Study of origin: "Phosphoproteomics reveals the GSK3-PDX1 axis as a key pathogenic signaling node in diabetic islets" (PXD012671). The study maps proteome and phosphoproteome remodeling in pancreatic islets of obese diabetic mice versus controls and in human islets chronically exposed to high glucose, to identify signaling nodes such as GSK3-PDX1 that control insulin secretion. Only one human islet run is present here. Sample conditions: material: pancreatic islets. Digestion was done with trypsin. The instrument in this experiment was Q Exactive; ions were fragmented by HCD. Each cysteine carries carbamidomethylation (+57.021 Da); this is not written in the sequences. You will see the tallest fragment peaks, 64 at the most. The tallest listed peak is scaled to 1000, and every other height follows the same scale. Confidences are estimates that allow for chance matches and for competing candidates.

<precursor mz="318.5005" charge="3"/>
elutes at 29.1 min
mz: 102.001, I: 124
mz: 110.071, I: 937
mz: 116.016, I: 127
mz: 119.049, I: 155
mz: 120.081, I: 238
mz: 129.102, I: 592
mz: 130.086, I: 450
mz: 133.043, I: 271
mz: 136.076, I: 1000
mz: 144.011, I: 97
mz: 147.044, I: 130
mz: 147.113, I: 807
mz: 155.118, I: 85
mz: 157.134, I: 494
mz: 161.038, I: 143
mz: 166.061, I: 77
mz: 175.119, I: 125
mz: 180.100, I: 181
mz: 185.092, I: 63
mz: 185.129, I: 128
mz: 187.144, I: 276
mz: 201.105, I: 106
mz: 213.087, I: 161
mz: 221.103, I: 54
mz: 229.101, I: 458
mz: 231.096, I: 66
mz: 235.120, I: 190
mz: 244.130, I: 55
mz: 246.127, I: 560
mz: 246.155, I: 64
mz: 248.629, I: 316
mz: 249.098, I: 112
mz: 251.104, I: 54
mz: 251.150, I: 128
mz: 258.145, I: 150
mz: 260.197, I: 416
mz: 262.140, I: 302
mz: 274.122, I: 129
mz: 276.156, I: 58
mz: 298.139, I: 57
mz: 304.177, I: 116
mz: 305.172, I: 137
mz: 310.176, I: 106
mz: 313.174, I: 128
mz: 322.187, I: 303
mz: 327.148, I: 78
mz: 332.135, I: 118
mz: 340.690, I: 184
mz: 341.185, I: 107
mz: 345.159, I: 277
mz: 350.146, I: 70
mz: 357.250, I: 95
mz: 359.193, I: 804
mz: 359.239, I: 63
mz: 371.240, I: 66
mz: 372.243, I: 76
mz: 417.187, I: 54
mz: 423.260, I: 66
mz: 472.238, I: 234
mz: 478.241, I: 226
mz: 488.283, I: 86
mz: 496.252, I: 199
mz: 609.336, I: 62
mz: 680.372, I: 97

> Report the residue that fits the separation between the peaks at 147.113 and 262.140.
A residue mass of 115.027, that of aspartate (D), matches the observed gap of 115.027.

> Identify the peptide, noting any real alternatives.
CLAIHPDK
Probability: 99%

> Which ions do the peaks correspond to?
147.113  y1
262.140  y2
359.193  y3
180.100  y3++
496.252  y4
248.629  y4++
609.336  y5
305.172  y5++
680.372  y6
340.690  y6++
274.122  b2
345.159  b3
129.102  y1-H2O
130.086  y1-NH3
244.130  y2-H2O
341.185  y3-H2O
478.241  y4-H2O
327.148  b3-H2O
133.043  a1
246.127  a2
157.134  int LA-CO
185.092  int PD-CO
185.129  int LA
213.087  int PD
235.120  int HP
251.150  int IH
322.187  int AIH
350.146  int HPD
110.071  imm(H)

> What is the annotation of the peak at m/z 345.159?
m/z 345.159 is labelled b3, which refers to the first 3 residues (CLA), charge 1+.